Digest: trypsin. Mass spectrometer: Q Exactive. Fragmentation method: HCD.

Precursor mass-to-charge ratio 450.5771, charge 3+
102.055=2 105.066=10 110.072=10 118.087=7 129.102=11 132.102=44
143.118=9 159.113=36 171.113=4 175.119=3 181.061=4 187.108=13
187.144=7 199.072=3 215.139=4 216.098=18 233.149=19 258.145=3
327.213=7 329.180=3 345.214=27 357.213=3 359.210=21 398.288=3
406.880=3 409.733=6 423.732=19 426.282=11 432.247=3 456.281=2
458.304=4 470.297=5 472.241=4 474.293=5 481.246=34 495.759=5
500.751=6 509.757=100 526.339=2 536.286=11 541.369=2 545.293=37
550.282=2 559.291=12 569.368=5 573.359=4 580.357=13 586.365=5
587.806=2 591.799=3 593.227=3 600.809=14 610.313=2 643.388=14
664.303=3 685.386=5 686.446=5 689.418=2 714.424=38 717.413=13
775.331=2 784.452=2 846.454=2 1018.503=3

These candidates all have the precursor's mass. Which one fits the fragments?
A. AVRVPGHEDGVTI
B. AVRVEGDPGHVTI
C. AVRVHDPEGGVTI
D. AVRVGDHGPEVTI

A fits best. How many b and y ions does each candidate match? 14 for A, 8 for B, 9 for C and 8 for D.

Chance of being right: 0.99
Ions assigned: immonium E (102.055), immonium H (110.072), y1 (132.102), a2 (143.118), b2 (171.113), y2-H2O (215.139), y2 (233.149), GVT internal (258.145), b3 (327.213), b7++ (359.210), a4 (398.288), b8++ (423.732), b4 (426.282), b9-H2O++ (472.241), b9++ (481.246), b10-H2O++ (500.751), b10++ (509.757), b11-H2O++ (550.282), b11++ (559.291), b6 (580.357), PGHEDG internal (593.227), b12-H2O++ (600.809), a7 (689.418), b7 (717.413), b8 (846.454), b10 (1018.503)